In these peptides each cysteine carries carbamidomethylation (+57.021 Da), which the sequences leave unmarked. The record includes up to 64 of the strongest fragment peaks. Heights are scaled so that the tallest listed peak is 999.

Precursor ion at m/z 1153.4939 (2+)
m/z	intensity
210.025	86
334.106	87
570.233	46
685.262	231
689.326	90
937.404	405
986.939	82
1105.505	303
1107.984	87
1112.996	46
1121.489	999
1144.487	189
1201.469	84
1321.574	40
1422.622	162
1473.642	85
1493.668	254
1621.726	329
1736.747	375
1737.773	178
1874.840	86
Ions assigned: 689.326 is y5 | 1105.505 is y8 +WMV | 1321.574 is y10 +TD | 1422.622 is y11 +T | 1493.668 is y12 +A | 1621.726 is y14 +GA | 1736.747 is y15 +D | 937.404 is y16 2+ +H | 986.939 is y17 2+ +V | 334.106 is b3 +M(ox)GE | 570.233 is b5 +VH | 685.262 is b6 +D | 1201.469 is b12 | 1121.489 is parent-CH4SO 2+ | 1144.487 is parent-H2O 2+
Candidate sequences:
* M(ox)GEVHDGAATTDWMVQEQER	probable
Molecular formula: C94H144N28O36S2
Error: -0.3 ppm
Bonds covered: 9 of 19
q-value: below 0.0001
Source protein: Elongation factor G 1 (fusA, Q88QN8)
Order taken from the database: M1-E3, G7-A8, T11-D12, W13-V15, Q16-R20

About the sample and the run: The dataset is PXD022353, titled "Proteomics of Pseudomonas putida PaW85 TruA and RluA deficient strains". The sample was prepared from Pseudomonas putida KT2440. Experimental condition: strain: PaW85 (KT2440 isogenic); material: whole cells; genotype: truA deletion; medium: M9 glucose + casamino acids; time: mid-log phase. Digestion enzyme: trypsin. Instrument of acquisition: LTQ Orbitrap XL.